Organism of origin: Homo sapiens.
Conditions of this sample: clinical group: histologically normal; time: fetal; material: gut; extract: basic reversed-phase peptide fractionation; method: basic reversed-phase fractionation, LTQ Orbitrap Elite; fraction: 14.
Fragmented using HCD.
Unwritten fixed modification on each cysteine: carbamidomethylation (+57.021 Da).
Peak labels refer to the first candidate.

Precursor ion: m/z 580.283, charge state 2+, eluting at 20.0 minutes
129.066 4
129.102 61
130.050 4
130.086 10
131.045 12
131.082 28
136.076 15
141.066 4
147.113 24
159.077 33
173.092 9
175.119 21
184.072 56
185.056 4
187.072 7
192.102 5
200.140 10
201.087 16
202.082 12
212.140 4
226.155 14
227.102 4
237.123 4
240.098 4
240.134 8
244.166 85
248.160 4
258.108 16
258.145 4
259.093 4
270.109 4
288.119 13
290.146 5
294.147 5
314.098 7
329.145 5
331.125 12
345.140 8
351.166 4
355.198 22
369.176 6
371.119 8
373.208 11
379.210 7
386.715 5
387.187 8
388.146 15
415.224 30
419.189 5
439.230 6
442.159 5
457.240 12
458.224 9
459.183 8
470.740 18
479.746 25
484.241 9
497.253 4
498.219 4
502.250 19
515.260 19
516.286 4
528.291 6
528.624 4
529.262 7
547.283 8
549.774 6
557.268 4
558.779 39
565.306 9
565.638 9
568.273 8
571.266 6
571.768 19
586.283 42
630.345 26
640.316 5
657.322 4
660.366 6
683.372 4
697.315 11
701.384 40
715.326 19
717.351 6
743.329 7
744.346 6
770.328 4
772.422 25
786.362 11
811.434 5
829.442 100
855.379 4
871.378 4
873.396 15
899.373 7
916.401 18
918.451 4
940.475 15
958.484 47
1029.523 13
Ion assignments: 147.11 -> y1 | 244.17 -> y2 | 373.21 -> y3 | 502.25 -> y4 | 630.35 -> y5 | 701.38 -> y6 | 772.42 -> y7 | 386.72 -> y7 2+ | 829.44 -> y8 | 415.22 -> y8 2+ | 958.48 -> y9 | 479.75 -> y9 2+ | 1029.52 -> y10 | 515.26 -> y10 2+ | 131.05 -> b1 | 202.08 -> b2 | 331.13 -> b3 | 388.15 -> b4 | 459.18 -> b5 | 916.40 -> b9 | 129.10 -> y1-H2O | 130.09 -> y1-NH3 | 226.16 -> y2-H2O | 355.20 -> y3-H2O | 484.24 -> y4-H2O | 683.37 -> y6-H2O | 811.43 -> y8-H2O | 940.48 -> y9-H2O | 470.74 -> y9-H2O 2+ | 184.07 -> b2-H2O | 770.33 -> b8-NH3 | 899.37 -> b9-NH3 | 571.77 -> prec-NH3 2+ | 129.07 -> int. GA | 159.08 -> int. EG-CO | 173.09 -> int. AE-CO | 187.07 -> int. EG | 200.14 -> int. AK | 201.09 -> int. AE | 227.10 -> int. EP | 240.10 -> int. AEG-H2O | 240.13 -> int. KE-H2O | 258.11 -> int. AEG | 258.15 -> int. KE | 259.09 -> int. EE | 329.15 -> int. AEGA | 369.18 -> int. KEE-H2O | 387.19 -> int. KEE | 458.22 -> int. AKEE
Match: [+43.0058]-SAEGAAKEEPK
Reliability: very high
Modified residues: carbamylation on the N-terminus; Calculated mass: 1158.5517 Da; Source protein: Non-histone chromosomal protein HMG-14 (HMGN1, P05114); Residues: 8-18; Precursor neutral mass: 1158.551 Da; Residues the ladder does not order: none